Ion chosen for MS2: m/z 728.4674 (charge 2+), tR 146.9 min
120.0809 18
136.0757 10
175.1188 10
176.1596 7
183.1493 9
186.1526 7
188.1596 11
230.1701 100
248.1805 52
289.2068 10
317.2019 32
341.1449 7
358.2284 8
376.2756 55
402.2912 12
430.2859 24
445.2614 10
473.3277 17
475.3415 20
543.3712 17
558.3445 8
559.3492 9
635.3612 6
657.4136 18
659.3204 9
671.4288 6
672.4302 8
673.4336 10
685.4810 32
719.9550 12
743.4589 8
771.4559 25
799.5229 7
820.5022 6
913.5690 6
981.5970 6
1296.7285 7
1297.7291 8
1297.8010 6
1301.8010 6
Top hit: [TMT6plex]-SILNNPIVK[TMT6plex]
Estimated confidence: firm
Mods: a TMT 6/10/11-plex tag on the N-terminus and a TMT 6/10/11-plex tag on K9; Formula: C61[13C]8H120N14[15N]2O17; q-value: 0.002; From protein: DBIRD complex subunit ZNF326 (ZNF326, Q5BKZ1); Location: 451-459; Measured neutral mass: 1454.920 Da; Order not fixed by the main ion series: P6-I7
Peak identities: 376.28 is y1; 475.34 is y2; 685.48 is y4; 799.52 is y5; 913.57 is y6; 317.20 is b1; 430.29 is b2; 543.37 is b3; 657.41 is b4; 771.46 is b5; 981.60 is b7; 289.21 is a1; 402.29 is a2; 743.46 is a5; 719.96 is p-NH3^2+; 230.17 is whole tag

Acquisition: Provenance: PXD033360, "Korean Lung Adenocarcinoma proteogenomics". The sample was prepared from Homo sapiens. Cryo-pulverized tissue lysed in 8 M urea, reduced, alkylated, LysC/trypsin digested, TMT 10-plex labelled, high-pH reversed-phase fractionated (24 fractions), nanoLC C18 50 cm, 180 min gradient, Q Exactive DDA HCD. Experimental condition: material: lung tissue; clinical group: never-smoker lung adenocarcinoma without EGFR or ALK alteration; extract: tryptic peptides, high-pH reversed-phase fraction, global proteome; fraction: 24. Digestion: trypsin. The mass spectrometer used was Q Exactive, with HCD as the fragmentation method.